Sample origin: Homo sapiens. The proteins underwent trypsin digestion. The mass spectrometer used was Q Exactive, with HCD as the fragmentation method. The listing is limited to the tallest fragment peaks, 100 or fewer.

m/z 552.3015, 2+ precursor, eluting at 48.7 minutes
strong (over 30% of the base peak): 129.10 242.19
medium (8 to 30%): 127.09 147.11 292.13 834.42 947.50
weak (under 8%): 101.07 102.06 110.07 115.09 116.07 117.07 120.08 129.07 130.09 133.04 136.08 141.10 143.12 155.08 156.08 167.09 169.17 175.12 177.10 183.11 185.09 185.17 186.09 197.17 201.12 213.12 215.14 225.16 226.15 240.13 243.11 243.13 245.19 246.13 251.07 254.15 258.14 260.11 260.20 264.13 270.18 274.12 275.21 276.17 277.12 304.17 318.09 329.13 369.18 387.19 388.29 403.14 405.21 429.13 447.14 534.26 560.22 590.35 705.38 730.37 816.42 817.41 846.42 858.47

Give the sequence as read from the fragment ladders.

A neutral mass of 1102.588 Da follows from the precursor at m/z 552.3015 with charge 2+.

Here is the y series, read from the C-terminus and starting from water plus a proton (19.018):
y1 147.11: +128.09 = K
y2 275.21: +128.10 = K
y3 388.29: +113.08 = L/I
y5 590.35: +202.06 = a gap (could be A + M, or D + S, in either order)
y6 705.38: +115.03 = D
y7 834.42: +129.04 = E
y8 947.50: +113.08 = L/I
Remainder from the last y ion to MH+: 156.10 = V with the terminal +57.02

That gives [+57.0215]-VLED[gap 202.06]LKK; these steps do not settle the rest. I and L are not distinguished.

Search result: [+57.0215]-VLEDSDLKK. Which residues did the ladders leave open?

Gap 202.06 -> SD (202.059)
Peptide mass: 1102.587 Da (calculated).

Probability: 85%
Fragment annotation: imm. E (102.06); a1 (129.10); y1-NH3 (130.09); y1 (147.11); int(LE-CO) (215.14); a2 (242.19); int(LE) (243.13); b2 (270.18); y2 (275.21); int(DSD) (318.09); y3 (388.29); int(EDSD) (447.14); y5 (590.35); y6 (705.38); y7-H2O (816.42); y7 (834.42); y8 (947.50)